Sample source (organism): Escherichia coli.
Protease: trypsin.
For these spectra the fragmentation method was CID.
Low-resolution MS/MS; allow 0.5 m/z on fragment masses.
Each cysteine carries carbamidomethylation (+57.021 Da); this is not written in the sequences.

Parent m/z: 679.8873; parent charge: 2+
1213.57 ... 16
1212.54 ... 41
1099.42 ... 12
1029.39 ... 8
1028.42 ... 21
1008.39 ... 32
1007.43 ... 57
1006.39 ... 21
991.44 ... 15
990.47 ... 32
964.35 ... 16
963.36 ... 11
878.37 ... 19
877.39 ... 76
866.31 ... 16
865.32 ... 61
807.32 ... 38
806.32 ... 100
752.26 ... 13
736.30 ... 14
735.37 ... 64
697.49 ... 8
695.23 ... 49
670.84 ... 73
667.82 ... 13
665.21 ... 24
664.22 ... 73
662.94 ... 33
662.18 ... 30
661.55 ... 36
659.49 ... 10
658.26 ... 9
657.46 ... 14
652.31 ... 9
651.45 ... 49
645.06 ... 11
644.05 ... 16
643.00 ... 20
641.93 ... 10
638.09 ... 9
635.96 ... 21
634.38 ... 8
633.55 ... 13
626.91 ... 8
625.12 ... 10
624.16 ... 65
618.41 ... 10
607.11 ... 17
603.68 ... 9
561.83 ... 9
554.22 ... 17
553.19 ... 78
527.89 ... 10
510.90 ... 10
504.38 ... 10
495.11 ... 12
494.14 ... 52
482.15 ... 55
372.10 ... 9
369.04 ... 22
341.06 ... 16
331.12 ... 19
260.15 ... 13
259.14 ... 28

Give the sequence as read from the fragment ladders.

The precursor ion at m/z 679.8873 carries charge 2+, so its neutral mass is 1357.760 Da.

Beginning at water plus a proton (19.018), read the y ions from the C-terminus:
y 331.12: +312.10 = possibly R + R
y 494.14: +163.02 = Y
y 664.22: +170.08 = a gap that could be A + V, or G + L/I
y 735.37: +71.15 = A
y 806.32: +70.95 = A
y 877.39: +71.07 = A
y 990.47: +113.08 = L/I
From: last y ion; to: whole peptide (MH+); difference: 368.30 = an unresolved gap

In the b series, reading runs from the N-terminus and begins at a proton (1.007):
b 369.04: +368.03 = an unresolved gap
b 482.15: +113.11 = L/I
b 553.19: +71.04 = A
b 695.23: +142.04 = possibly A + A
b 752.26: +57.03 = G
b 865.32: +113.06 = L/I
b 1028.42: +163.10 = Y
b 1099.42: +71.00 = A
b 1212.54: +113.12 = L/I
Gap between the last b ion and the whole peptide (MH+, less water): 128.22 = K/Q

Reading, N- to C-terminus: {368.03}LAAAGLYAL(K/Q) (unresolved stretches are given as masses). I and L are not distinguished.

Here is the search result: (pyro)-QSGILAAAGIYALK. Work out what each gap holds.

The gap of 368.03 is (pyro)-QSGI, calculated 368.170.
The whole peptide comes to 1357.761 Da, against 1357.760 measured.

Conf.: 99%
Fragment assignments: {"y8": 806.32, "b6": 553.19, "y9": 877.39, "precursor-H2O^2": 670.84, "y6": 664.22, "b7 or y13^2": 624.16, "y7": 735.37, "b10": 865.32, "b5": 482.15, "y4": 494.14, "b8": 695.23, "b13": 1212.54, "y8 13C": 807.32, "y10": 990.47, "y6 13C": 665.21, "b4": 369.04, "b11": 1028.42, "y9 13C": 878.37, "y3": 331.12, "b6 13C": 554.22, "y5 or b7-NH3": 607.11, "b10 13C": 866.31, "a4": 341.06, "b13 13C": 1213.57, "y10 13C": 991.44, "y7 13C": 736.30, "b9": 752.26, "y4 13C": 495.11, "b12": 1099.42, "b11 13C": 1029.39}